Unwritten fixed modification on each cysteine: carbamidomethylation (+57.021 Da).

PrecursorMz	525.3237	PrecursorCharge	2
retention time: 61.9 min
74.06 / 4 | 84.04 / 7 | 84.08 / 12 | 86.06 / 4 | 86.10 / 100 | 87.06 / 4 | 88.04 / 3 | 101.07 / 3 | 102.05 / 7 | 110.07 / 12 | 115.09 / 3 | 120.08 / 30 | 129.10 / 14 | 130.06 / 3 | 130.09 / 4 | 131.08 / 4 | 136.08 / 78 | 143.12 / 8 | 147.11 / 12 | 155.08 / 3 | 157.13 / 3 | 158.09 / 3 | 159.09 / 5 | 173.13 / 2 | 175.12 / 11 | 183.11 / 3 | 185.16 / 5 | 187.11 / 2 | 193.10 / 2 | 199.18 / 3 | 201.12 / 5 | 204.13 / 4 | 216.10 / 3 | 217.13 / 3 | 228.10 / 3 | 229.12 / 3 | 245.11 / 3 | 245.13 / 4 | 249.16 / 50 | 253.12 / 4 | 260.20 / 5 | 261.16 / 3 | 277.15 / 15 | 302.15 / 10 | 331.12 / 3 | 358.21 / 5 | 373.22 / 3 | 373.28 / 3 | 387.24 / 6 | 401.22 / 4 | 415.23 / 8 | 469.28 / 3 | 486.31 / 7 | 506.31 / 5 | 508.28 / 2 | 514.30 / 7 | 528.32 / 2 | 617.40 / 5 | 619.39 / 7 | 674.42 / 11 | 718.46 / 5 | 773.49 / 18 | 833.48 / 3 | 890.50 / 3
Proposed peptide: YLVGPFIIK, very high
Modified residues: none
Chemical formula: C54H84N10O11
Precursor error: +0.7 ppm
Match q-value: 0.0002
Order not fixed by the main ion series: Y1-L2, P5-F6
Matched peaks:
- 84.08: imm. K-NH3
- 86.10: imm. L/I
- 120.08: imm. F
- 129.10: y1-H2O
- 130.09: y1-NH3
- 136.08: imm. Y
- 147.11: y1
- 155.08: int GP
- 217.13: int PF-CO
- 245.13: int PF
- 249.16: a2
- 260.20: y2
- 261.16: int FI
- 277.15: b2
- 302.15: int GPF
- 358.21: b3-H2O
- 373.28: y3
- 415.23: b4-H2O
- 617.40: y5
- 674.42: y6
- 773.49: y7
Apparently also in the isolation window: NTDVLALFR, charge 2, m/z 524.79; its peaks: y1 175.12, b2 216.10, b3 331.12, y4 506.31, y5 619.39, y6 718.46

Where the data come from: Source species: Phaeodactylum tricornutum. The sample: material: cells. Proteolysis was carried out with trypsin. Mass spectrometer: Q Exactive Plus.